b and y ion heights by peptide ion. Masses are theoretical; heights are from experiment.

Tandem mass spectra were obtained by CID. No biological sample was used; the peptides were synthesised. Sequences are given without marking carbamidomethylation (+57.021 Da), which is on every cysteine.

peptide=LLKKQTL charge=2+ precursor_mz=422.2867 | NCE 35
(132.102 0.03) (y(1))
(227.175 0.21) (b(2))
(233.150 0.07) (y(2))
(242.186 0.02) (b(4)^2+)
(306.216 0.03) (b(5)^2+)
(309.203 0.20) (y(5)^2+)
(355.270 0.02) (b(3))
(356.739 0.23) (b(6)^2+)
(361.208 0.02) (y(3))
(365.745 1.00) (y(6)^2+)
(483.365 0.03) (b(4))
(489.303 0.16) (y(4))
(611.424 0.08) (b(5))
(617.398 0.89) (y(5))
(712.472 0.07) (b(6))
(730.482 0.14) (y(6))

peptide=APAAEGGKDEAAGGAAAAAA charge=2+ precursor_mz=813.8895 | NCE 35
(240.134 0.02) (b(3))
(303.166 0.02) (y(4))
(311.171 0.03) (b(4))
(374.203 0.02) (y(5))
(440.214 0.07) (b(5))
(445.241 0.01) (y(6))
(497.235 0.02) (b(6))
(499.233 0.01) (b(11)^2+)
(502.262 0.02) (y(7))
(537.265 0.01) (y(13)^2+)
(554.257 0.05) (b(7))
(559.283 0.04) (y(8))
(563.262 0.02) (b(13)^2+)
(565.775 0.02) (y(14)^2+)
(591.773 0.03) (b(14)^2+)
(594.286 0.02) (y(15)^2+)
(627.291 0.09) (b(15)^2+)
(630.321 0.07) (y(9))
(662.810 0.40) (b(16)^2+)
(682.352 0.07) (b(8))
(694.326 0.05) (y(17)^2+)
(698.329 0.58) (b(17)^2+)
(701.358 0.06) (y(10))
(729.845 0.06) (y(18)^2+)
(733.847 1.00) (b(18)^2+)
(769.366 0.90) (b(19)^2+)
(778.371 0.06) (y(19)^2+)
(797.379 0.11) (b(9))
(926.421 0.12) (b(10))
(945.427 0.01) (y(12))
(997.458 0.19) (b(11))
(1068.496 0.24) (b(12))
(1073.522 0.02) (y(13))
(1125.517 0.06) (b(13))
(1130.544 0.04) (y(14))
(1182.539 0.06) (b(14))
(1187.565 0.05) (y(15))
(1253.576 0.12) (b(15))
(1316.608 0.03) (y(16))
(1324.613 0.05) (b(16))
(1387.645 0.02) (y(17))
(1395.650 0.01) (b(17))

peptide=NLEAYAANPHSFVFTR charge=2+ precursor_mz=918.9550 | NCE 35
(276.167 0.01) (y(2))
(357.177 0.04) (b(3))
(423.235 0.10) (y(3))
(428.214 0.05) (b(4))
(522.303 0.07) (y(4))
(552.783 0.02) (y(9)^2+)
(588.301 0.02) (y(10)^2+)
(591.277 0.05) (b(5))
(623.820 0.03) (y(11)^2+)
(662.314 0.07) (b(6))
(669.372 0.10) (y(5))
(705.352 0.05) (y(12)^2+)
(733.352 0.08) (b(7))
(740.870 0.08) (y(13)^2+)
(756.404 0.19) (y(6))
(805.392 0.17) (y(14)^2+)
(847.394 0.07) (b(8))
(861.934 0.01) (y(15)^2+)
(893.463 0.07) (y(7))
(990.516 1.00) (y(8))
(1081.506 0.07) (b(10))
(1104.558 0.48) (y(9))
(1168.538 0.06) (b(11))
(1175.596 0.38) (y(10))
(1246.633 0.33) (y(11))
(1315.607 0.03) (b(12))
(1409.696 0.14) (y(12))
(1414.675 0.09) (b(13))
(1480.733 0.06) (y(13))
(1561.743 0.02) (b(14))
(1609.776 0.02) (y(14))
(1662.791 0.01) (b(15))

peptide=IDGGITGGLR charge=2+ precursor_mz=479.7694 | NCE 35
(175.119 0.02) (y(1))
(229.118 0.20) (b(2))
(286.140 0.03) (b(3))
(288.203 0.01) (y(2))
(343.161 0.19) (b(4))
(345.224 0.05) (y(3))
(365.714 0.03) (y(8)^2+)
(402.246 0.29) (y(4))
(423.227 0.02) (y(9)^2+)
(456.245 0.27) (b(5))
(503.294 1.00) (y(5))
(557.293 0.05) (b(6))
(614.314 0.02) (b(7))
(616.378 0.12) (y(6))
(673.399 0.07) (y(7))
(730.421 0.62) (y(8))
(784.420 0.02) (b(9))
(845.448 0.16) (y(9))